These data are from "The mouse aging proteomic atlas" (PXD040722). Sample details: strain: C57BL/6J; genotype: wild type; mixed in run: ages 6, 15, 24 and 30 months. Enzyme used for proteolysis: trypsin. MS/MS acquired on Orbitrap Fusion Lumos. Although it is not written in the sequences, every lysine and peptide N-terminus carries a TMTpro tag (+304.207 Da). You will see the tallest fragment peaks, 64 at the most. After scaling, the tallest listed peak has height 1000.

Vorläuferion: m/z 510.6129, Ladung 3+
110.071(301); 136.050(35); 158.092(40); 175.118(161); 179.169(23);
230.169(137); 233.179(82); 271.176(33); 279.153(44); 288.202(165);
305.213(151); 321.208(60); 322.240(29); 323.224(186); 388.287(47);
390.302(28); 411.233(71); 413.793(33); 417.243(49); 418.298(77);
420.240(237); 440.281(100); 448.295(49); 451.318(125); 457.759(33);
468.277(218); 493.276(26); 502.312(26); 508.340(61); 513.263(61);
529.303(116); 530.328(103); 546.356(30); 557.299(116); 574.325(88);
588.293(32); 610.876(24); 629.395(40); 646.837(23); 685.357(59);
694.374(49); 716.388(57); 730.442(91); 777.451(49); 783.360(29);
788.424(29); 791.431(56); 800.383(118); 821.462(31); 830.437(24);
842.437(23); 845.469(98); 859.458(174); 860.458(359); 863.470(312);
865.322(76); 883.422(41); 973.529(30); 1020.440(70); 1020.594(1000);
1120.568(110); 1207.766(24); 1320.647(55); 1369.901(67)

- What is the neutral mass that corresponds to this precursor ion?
  It is 1528.817 Da, since (m/z − 1.00728) × 3 gives that value.

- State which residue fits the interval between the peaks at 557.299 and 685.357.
  The gap is 128.058, which matches glutamine (Q), residue mass 128.059.

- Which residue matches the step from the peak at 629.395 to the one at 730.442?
  Peak-to-peak difference 101.047; matches threonine (T), residue mass 101.048.

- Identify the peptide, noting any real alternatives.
  DHQDTVLEIR
Certainty: 0.99

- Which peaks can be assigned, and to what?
  * 110.071 = immonium H
* 420.240 = b1
* 288.202 = y2
* 175.118 = y1
* 305.213 = tag ion
* 800.383 = b4
* 557.299 = b2
* 529.303 = a2
* 530.328 = y4
* 845.469 = y7
* 730.442 = y6
* 685.357 = b3
* 417.243 = y3
* 279.153 = b2^2+
* 883.422 = b5-H2O
* 158.092 = y1-NH3
* 629.395 = y5
* 271.176 = y2-NH3
* 973.529 = y8
* 783.360 = b4-NH3

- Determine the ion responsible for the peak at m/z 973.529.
  The annotation at m/z 973.529 is y8, which stands for the last 8 residues (QDTVLEIR), charge 1+.

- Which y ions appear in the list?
  y1, y2, y3, y4, y5, y6, y7 and y8.

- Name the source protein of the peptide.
  Unconventional myosin-VIIb (Myo7b, Q99MZ6), residues 749 to 758.

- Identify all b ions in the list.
  b1, b2, b3 and b4.